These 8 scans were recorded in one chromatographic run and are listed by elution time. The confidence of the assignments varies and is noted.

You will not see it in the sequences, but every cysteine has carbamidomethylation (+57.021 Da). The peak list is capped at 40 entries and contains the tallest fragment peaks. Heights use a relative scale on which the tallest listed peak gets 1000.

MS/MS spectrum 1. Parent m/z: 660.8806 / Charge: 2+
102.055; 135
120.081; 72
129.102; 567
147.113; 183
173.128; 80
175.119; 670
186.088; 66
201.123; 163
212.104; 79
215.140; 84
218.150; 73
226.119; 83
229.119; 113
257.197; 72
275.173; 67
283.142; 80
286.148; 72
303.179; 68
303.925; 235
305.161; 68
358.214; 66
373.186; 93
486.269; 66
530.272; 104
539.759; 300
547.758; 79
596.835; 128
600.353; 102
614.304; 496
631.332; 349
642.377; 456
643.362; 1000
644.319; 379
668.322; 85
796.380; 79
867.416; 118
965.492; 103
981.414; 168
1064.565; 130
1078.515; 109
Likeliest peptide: KKVYDLNEIAK
Confidence: 90%
Molecular formula: C60H101N15O18 | Cleavages seen: 5 of 10 | Measured neutral mass: 1319.747 Da
Peak assignments:
102.055 → E immonium
129.102 → y1-H2O+
147.113 → y1+
201.123 → y2-NH3+
218.150 → y2+
257.197 → b2+
596.835 → y10++
965.492 → y8+
1064.565 → y9+
Likely co-fragmented peptide: LEPNAQAQMYR/2 at m/z 660.82, with y1+ 175.119, y5+ 668.322, y6+ 796.380, y7+ 867.416, y9+ 1078.515

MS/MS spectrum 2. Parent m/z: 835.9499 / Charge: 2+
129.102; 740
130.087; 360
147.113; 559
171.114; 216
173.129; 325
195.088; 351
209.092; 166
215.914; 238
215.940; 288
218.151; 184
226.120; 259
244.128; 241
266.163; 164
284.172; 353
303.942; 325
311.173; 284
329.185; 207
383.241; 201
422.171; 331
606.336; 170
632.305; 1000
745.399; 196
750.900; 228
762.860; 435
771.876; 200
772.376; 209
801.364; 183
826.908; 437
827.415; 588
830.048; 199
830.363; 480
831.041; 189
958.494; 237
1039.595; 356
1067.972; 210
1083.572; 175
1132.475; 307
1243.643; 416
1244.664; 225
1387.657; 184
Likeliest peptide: VAASVGNAQKLPICDK
Confidence: 90%
Molecular formula: C71H123N21O23S | Cleavages seen: 7 of 15 | Measured neutral mass: 1669.885 Da
Peak assignments:
129.102 → y1-H2O+
130.087 → y1-NH3+
147.113 → y1+
171.114 → b2+
244.128 → y2-H2O+
311.173 → b4-H2O+
329.185 → b4+
422.171 → y3+
632.305 → y5+
745.399 → y6+
750.900 → y14++
1039.595 → b11+
1243.643 → y11+

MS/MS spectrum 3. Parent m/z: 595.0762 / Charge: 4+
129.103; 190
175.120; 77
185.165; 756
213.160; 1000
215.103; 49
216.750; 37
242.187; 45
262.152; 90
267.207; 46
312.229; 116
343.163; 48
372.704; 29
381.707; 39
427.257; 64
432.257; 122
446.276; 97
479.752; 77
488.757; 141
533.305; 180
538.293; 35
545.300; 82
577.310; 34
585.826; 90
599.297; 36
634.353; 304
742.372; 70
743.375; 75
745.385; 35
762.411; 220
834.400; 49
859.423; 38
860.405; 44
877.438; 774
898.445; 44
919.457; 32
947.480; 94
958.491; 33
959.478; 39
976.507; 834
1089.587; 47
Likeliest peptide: LKQVIPLTEEEKTEHGVAAER
Confidence: 60%
Also possible: none of these, probability 40%
Measured neutral mass: 2376.276 Da
Peak assignments:
175.120 → y1+
242.187 → b2+
545.300 → y5+
599.297 → y16+++
898.445 → y16++

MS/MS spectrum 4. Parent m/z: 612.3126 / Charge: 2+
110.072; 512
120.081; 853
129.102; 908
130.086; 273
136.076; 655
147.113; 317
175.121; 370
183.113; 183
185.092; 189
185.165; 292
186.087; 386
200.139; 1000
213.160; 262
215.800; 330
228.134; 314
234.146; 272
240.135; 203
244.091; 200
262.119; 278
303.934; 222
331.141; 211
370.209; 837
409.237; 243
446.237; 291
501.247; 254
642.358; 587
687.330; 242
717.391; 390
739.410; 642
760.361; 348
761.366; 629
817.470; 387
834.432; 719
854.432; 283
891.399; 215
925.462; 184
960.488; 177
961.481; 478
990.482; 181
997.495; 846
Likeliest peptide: RGTADWFGVSK
Confidence: 99%
Molecular formula: C55H82N16O16 | Cleavages seen: 5 of 10 | Measured neutral mass: 1222.611 Da
Peak assignments:
120.081 → F immonium
129.102 → y1-H2O+
130.086 → y1-NH3+
147.113 → y1+
234.146 → y2+
501.247 → b5+
687.330 → b6+
891.399 → b8+
990.482 → b9+

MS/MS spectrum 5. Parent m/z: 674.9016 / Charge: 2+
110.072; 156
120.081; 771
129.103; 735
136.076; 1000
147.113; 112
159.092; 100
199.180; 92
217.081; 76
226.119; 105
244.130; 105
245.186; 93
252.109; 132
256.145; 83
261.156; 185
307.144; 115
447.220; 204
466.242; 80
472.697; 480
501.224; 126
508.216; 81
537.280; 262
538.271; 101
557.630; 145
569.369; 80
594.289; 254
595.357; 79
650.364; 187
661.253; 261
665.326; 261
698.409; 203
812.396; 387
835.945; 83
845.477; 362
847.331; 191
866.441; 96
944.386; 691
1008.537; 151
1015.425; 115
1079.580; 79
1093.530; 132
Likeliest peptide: no confident match
Measured neutral mass: 1347.789 Da
Some peaks fit a peptide that may have been co-isolated: KDVLIEFYAPWCGHCK/3 at m/z 674.99, with y1+ 147.113, b2+ 244.130, y2+ 307.144, y4+ 501.224, b5+ 569.369, y5+ 661.253, b6+ 698.409, b7+ 845.477, y6+ 847.331, y7+ 944.386, b8+ 1008.537, y8+ 1015.425, b9+ 1079.580

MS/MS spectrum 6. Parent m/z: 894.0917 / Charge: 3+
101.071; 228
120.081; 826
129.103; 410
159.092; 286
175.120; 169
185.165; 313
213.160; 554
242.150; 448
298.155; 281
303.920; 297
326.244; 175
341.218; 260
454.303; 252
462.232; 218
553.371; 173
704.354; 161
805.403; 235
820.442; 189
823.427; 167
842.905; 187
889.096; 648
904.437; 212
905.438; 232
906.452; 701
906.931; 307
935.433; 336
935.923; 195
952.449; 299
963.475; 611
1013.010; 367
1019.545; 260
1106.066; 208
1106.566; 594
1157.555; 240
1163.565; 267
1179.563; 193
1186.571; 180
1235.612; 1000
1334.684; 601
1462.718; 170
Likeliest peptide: WKISFDPQDTFESEFYLDEKR
Confidence: 60%
Also possible: none of these, probability 40%
Measured neutral mass: 2679.253 Da
Peak assignments:
101.071 → Q immonium
120.081 → F immonium
159.092 → W immonium
175.120 → y1+
298.155 → b2-NH3+
823.427 → y6+
952.449 → y15++
1186.571 → y9+
Likely co-fragmented peptide: LVLQVESLTTELSAER/2 at m/z 894.49, with b2+ 213.160, b3+ 326.244, b4+ 454.303, y4+ 462.232, b5+ 553.371, y6+ 704.354, y7+ 805.403, y8+ 906.452, y10+ 1106.566, y11+ 1235.612, y12+ 1334.684

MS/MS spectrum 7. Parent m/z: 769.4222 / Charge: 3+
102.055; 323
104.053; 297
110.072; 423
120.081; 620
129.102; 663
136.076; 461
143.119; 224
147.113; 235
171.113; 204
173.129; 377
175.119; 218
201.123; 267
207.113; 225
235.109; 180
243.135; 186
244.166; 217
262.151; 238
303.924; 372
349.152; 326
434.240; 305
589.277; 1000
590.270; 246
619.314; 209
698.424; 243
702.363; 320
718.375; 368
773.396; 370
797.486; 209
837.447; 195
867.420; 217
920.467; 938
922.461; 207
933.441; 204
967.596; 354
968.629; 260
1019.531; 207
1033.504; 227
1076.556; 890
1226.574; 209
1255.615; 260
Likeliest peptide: TALHLATEMEELGLVTHLVTK
Confidence: 90%
Molecular formula: C102H172N26O32S | Cleavages seen: 6 of 20 | Measured neutral mass: 2305.245 Da
Peak assignments:
102.055 → E immonium
104.053 → M immonium
110.072 → H immonium
129.102 → y1-H2O+
147.113 → y1+
698.424 → y6+
797.486 → y7+
837.447 → b8+
967.596 → y9+
1226.574 → b11+

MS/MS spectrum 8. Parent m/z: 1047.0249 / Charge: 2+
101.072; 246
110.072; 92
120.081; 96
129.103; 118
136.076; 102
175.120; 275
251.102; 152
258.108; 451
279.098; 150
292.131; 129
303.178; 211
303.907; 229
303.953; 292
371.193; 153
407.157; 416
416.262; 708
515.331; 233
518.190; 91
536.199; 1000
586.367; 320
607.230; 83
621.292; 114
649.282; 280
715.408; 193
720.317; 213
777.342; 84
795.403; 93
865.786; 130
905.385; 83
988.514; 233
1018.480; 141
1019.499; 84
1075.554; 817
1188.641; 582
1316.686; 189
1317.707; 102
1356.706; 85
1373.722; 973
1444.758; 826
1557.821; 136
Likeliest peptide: DYQEIAGQLSCLEAVLQR
Confidence: 99%
Molecular formula: C89H145N25O31S | Cleavages seen: 15 of 17 | Measured neutral mass: 2092.035 Da
Peak assignments:
101.072 → Q immonium
136.076 → Y immonium
175.120 → y1+
251.102 → a2+
258.108 → internal QE
279.098 → b2+
292.131 → internal YQ
303.178 → y2+
371.193 → internal QEI
407.157 → b3+
416.262 → y3+
515.331 → y4+
518.190 → b4-H2O+
536.199 → b4+
586.367 → y5+
621.292 → a5+
649.282 → b5+
715.408 → y6+
720.317 → b6+
777.342 → b7+
905.385 → b8+
988.514 → y8+
1018.480 → b9+
1075.554 → y9+
1188.641 → y10+
1316.686 → y11+
1356.706 → y12-NH3+
1373.722 → y12+
1444.758 → y13+
1557.821 → y14+

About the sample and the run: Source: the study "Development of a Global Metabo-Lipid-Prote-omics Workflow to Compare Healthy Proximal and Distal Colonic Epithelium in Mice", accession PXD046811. The sample is from Mus musculus. Sample conditions: genotype: wild type; health: healthy. The proteins were cleaved with trypsin. Acquisition details: instrument Q Exactive HF-X, fragmentation HCD.